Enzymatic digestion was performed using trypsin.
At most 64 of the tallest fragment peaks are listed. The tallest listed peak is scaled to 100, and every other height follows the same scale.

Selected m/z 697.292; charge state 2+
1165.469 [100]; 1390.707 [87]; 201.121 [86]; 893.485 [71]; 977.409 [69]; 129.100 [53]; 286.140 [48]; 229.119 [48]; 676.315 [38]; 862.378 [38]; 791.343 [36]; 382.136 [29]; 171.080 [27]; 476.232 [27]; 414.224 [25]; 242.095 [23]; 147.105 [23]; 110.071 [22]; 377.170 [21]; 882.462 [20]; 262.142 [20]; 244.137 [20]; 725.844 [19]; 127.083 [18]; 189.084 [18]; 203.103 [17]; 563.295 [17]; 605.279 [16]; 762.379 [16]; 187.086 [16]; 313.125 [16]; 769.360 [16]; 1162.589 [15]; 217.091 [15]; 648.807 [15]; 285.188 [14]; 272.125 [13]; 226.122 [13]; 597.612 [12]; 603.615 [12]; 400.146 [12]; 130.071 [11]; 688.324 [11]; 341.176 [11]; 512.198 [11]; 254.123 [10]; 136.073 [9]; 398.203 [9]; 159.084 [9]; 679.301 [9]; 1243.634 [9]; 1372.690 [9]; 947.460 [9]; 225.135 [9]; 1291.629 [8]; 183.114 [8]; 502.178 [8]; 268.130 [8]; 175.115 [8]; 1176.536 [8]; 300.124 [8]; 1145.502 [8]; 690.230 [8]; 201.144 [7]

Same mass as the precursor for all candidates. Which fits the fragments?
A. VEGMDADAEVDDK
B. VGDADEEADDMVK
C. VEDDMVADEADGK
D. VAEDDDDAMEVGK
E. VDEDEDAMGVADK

Option A, VEGMDADAEVDDK.

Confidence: 0.99
Peak identities: a2 = 201.121 | b2 = 229.119 | y2 = 262.142 | b3-H2O = 268.130 | b3 = 286.140 | y3 = 377.170 | y4 = 476.232 | y5 = 605.279 | y6 = 676.315 | y7 = 791.343 | y8 = 862.378 | y9 = 977.409 | y11 = 1165.469